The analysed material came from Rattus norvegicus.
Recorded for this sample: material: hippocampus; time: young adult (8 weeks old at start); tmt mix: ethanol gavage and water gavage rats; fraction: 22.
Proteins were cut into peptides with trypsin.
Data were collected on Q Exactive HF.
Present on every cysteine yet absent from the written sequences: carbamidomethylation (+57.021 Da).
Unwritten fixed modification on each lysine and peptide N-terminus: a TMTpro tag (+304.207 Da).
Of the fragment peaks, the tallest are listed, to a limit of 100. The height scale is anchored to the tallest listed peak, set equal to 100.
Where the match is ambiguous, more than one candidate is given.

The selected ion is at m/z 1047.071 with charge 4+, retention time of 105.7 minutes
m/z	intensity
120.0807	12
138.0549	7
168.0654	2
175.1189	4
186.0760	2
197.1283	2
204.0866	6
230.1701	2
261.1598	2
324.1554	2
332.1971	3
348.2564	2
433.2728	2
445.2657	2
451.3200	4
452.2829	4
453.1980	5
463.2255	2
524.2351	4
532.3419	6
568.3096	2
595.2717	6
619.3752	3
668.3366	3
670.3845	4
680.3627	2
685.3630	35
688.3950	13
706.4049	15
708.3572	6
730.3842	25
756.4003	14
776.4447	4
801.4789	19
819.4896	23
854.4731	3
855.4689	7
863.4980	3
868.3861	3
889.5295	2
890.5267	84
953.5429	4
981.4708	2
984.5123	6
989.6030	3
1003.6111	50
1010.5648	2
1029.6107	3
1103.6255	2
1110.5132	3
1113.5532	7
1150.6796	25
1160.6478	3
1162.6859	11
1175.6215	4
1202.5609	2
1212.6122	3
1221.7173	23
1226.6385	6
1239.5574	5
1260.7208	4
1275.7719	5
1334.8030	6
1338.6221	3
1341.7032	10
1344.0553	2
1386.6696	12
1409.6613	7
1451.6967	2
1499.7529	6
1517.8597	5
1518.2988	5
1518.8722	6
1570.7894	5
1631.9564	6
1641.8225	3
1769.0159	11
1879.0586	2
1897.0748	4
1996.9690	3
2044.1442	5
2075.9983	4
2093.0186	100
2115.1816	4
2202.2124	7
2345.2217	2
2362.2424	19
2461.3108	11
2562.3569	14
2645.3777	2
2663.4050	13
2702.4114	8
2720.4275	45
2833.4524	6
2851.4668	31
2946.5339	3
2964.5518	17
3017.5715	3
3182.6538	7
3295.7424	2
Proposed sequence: GAVSSLALFALMGTTVCSAFQHLGWIKPGLGSGSR
How sure: 0.99
Mods: only the fixed ones
Elemental formula: C176[13C]14H304N46[15N]4O51S2
Theoretical neutral mass: 4184.2524 Da
Cleavages seen: 27 of 34
Measured neutral mass: 4184.255 Da
Order not shown by the fragments: G1-A2, G24-W25, P28-L30, G31-S34
Explained peaks: 120.0807 (imm(F)); 175.1189 (y1); 261.1598 (int LF); 332.1971 (int ALF); 433.2728 (b2); 463.2255 (y5); 532.3419 (b3); 619.3752 (b4); 688.3950 (b5-H2O); 706.4049 (b5); 730.3842 (y8); 801.4789 (b6-H2O); 819.4896 (b6); 890.5267 (b7); 1003.6111 (b8); 1150.6796 (b9); 1162.6859 (y9); 1221.7173 (b10); 1275.7719 (y10); 1334.8030 (b11); 1518.2988 (y26 2+); 1518.8722 (y12); 1631.9564 (y13); 1769.0159 (y14); 1879.0586 (y15-H2O); 1897.0748 (y15); 2044.1442 (y16); 2115.1816 (y17); 2202.2124 (y18); 2345.2217 (y19-NH3); 2362.2424 (y19); 2461.3108 (y20); 2562.3569 (y21); 2645.3777 (y22-H2O); 2663.4050 (y22); 2702.4114 (y23-H2O); 2720.4275 (y23); 2833.4524 (y24-H2O); 2851.4668 (y24); 2946.5339 (y25-H2O); 2964.5518 (y25); 3017.5715 (y26-H2O); 3182.6538 (y27); 3295.7424 (y28)